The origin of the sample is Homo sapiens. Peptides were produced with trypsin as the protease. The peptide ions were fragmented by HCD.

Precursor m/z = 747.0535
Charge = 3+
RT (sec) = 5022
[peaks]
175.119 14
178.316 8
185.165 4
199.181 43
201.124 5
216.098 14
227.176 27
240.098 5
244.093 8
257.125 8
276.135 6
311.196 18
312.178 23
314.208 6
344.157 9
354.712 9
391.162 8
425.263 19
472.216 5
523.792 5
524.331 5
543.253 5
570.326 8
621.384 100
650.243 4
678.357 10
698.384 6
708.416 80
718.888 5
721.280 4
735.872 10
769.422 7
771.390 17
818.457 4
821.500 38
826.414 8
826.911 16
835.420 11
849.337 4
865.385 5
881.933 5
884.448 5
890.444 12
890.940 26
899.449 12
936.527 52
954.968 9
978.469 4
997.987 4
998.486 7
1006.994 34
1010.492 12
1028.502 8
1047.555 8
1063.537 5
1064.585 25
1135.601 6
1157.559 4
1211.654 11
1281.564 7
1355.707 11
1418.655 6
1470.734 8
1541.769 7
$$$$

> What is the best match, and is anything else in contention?
LLSQQQADGSFQDLSPVIHR
Match probability: 0.99

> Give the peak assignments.
y1 (175.12), y2 (312.18), y3 (425.26), y4 (524.33), y5 (621.38), y5++ (311.20), y6 (708.42), y6++ (354.71), y7 (821.50), y8 (936.53), y9 (1064.59), y10 (1211.65), y12 (1355.71), y12++ (678.36), y13 (1470.73), y13++ (735.87), y14 (1541.77), y14++ (771.39), y15++ (835.42), y16++ (899.45), y18++ (1006.99), y19++ (1063.54), b2 (227.18), b3 (314.21), b5 (570.33), b6 (698.38), b7 (769.42), b8 (884.45), b10 (1028.50), b13 (1418.66), y9-NH3 (1047.56), y9-H2O++ (523.79), y15-H2O++ (826.41), y15-NH3++ (826.91), y16-H2O++ (890.44), y16-NH3++ (890.94), y17-NH3++ (954.97), y18-H2O++ (997.99), y18-NH3++ (998.49), b10-H2O (1010.49), b11-H2O (1157.56), a2 (199.18), int(LS) (201.12), int(SQ) (216.10), int(QD) (244.09), int(QQ) (257.13), int(FQ) (276.14), int(SQQ) (344.16), int(FQD) (391.16), int(SQQQ) (472.22)

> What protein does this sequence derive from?
Complement C4-B (C4B, P0C0L5), residues 1107 to 1126.

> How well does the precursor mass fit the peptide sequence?
The calculated m/z equals 747.0537; accordingly, the error equals -0.3 ppm.